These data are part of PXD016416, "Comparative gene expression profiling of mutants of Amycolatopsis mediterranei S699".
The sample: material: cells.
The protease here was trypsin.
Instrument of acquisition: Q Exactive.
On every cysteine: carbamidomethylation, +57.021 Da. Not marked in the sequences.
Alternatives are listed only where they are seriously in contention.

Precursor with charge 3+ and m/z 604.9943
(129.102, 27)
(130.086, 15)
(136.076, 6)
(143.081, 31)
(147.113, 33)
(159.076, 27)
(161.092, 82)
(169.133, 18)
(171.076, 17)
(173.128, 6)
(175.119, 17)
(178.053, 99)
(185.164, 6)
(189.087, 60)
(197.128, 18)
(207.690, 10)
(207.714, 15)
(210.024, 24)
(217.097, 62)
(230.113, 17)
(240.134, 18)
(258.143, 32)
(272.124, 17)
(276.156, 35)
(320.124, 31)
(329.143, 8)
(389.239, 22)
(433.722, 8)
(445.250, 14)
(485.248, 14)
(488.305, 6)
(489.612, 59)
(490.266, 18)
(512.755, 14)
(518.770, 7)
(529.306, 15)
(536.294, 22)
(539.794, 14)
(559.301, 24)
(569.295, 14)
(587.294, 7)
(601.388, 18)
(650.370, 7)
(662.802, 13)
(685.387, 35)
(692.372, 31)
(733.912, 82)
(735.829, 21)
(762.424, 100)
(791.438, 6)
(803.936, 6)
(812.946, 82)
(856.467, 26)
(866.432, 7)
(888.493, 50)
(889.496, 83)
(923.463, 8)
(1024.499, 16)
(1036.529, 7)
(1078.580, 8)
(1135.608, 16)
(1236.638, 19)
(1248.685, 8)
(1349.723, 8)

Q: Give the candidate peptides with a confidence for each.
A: TSTGPADRPLTDIVIEK, probability 0.99

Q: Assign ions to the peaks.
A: 147.11 = y(1), 276.16 = y(2), 389.24 = y(3), 488.31 = y(4), 601.39 = y(5), 685.39 = y(12)²⁺, 733.91 = y(13)²⁺, 762.42 = y(14)²⁺, 812.95 = y(15)²⁺, 856.47 = y(16)²⁺, 189.09 = b(2), 129.10 = y(1)-H2O, 130.09 = y(1)-NH3, 258.14 = y(2)-H2O, 803.94 = y(15)-H2O²⁺, 171.08 = b(2)-H2O, 272.12 = b(3)-H2O, 329.14 = b(4)-H2O, 161.09 = a(2), 159.08 = int TG

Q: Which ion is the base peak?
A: Peak at m/z 762.424, assigned y(14)²⁺: the last 14 residues (GPADRPLTDIVIEK), charge 2+.